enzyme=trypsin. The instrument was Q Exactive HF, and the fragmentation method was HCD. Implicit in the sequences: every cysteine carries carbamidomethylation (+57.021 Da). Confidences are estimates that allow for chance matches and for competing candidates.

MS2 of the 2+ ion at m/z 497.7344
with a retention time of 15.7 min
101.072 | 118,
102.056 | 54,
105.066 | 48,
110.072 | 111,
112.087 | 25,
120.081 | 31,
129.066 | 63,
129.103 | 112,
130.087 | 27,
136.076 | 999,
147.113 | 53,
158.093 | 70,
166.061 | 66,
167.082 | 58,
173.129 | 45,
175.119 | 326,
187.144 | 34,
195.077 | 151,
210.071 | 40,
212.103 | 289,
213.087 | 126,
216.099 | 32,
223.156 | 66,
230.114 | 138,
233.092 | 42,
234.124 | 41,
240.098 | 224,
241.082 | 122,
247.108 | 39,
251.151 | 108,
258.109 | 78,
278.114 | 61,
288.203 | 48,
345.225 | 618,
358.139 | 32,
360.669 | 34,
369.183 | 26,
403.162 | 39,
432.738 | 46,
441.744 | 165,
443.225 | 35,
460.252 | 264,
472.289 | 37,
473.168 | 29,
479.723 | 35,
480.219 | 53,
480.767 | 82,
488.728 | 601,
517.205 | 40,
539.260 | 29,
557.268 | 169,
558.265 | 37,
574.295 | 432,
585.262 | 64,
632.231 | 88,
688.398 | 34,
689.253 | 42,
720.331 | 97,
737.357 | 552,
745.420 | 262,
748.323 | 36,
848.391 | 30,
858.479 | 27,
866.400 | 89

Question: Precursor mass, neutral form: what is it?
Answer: That works out to 993.454 Da: (m/z − 1.00728) × 2.

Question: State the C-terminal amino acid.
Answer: Arginine, symbol R.

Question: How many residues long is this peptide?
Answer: 8 residues.

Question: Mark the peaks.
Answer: y1 +R (175.119), y2 +L (288.203), y3 +G (345.225), y4 +D (460.252), y5 +N (574.295), y6 +Y (737.357), y6++ (369.183), y7 +E (866.400), b2 +QE (258.109), y1-NH3 (158.093), y4-NH3 (443.225), y5-NH3 (557.268), y6-NH3 (720.331), y6-NH3++ (360.669), y7-H2O (848.391), b2-H2O (240.098), b2-NH3 (241.082), b3-H2O (403.162), b4-H2O (517.205), b5-H2O (632.231), b6-H2O (689.253), a1 (101.072), a2 (230.114), prec-H2O++ (488.728), int(YN) (278.114), E immonium (102.056), R-NH3 immonium (112.087), Y immonium (136.076)

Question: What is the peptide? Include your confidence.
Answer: QEYNDGLR (confident, 99%)